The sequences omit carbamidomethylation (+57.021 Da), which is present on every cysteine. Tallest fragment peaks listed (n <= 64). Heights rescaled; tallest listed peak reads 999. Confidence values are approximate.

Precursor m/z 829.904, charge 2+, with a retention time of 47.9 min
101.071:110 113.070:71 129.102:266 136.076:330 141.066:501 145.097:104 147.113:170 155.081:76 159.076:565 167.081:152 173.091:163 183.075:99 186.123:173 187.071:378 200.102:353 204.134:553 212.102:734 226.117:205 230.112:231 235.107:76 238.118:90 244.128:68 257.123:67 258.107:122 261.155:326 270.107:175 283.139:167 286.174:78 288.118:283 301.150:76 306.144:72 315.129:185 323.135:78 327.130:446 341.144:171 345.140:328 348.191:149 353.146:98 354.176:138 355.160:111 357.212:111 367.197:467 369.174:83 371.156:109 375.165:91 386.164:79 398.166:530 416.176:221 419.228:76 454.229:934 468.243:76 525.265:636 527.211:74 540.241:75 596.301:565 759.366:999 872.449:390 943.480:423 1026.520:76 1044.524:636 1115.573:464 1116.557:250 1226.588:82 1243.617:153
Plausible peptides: {"GTADAQATAIYAASYGK": "99%"}
Formula: C72H111N19O26; Theoretical neutral mass: 1657.7948 Da; Bond coverage: 15 of 16; From protein: Protein HflC (HMPREF9195_02292, A0AA87NSV3); Position in protein: 278-294; Order not shown by the fragments: G1-T2
Annotation: {"Imm-Q": 101.071, "y(1)-18": 129.102, "Imm-Y": 136.076, "b(2)-18": 141.066, "internal TA-28": 145.097, "y(1)": 147.113, "internal TA-18": 155.081, "b(2)": 159.076, "internal TA": 173.091, "y(2)-18": 186.123, "internal AD": 187.071, "internal AQ": 200.102, "y(2)": 204.134, "b(3)-18": 212.102, "internal ATA-18": 226.117, "b(3)": 230.112, "internal YA": 235.107, "internal ATA": 244.128, "internal ADA": 258.107, "internal TAD-18": 270.107, "internal QAT-18": 283.139, "internal TAI": 286.174, "internal TAD": 288.118, "internal QAT": 301.150, "internal YAA": 306.144, "internal DAQ": 315.129, "b(4)-18": 327.130, "b(4)": 345.140, "internal AIY": 348.191, "internal ATAI": 357.212, "y(3)": 367.197, "internal ADAQ": 386.164, "b(5)-18": 398.166, "b(5)": 416.176, "internal AIYA": 419.228, "y(4)": 454.229, "y(5)": 525.265, "b(6)-17": 527.211, "y(6)": 596.301, "y(7)": 759.366, "y(8)": 872.449, "y(9)": 943.480, "y(10)-18": 1026.520, "y(10)": 1044.524, "y(11)": 1115.573, "y(12)-17": 1226.588, "y(12)": 1243.617}

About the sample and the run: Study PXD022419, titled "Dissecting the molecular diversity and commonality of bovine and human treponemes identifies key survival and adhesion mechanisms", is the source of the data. Recorded for this sample: material: cell pellet. The protein sample was treated with trypsin for digestion. Measured on Q Exactive.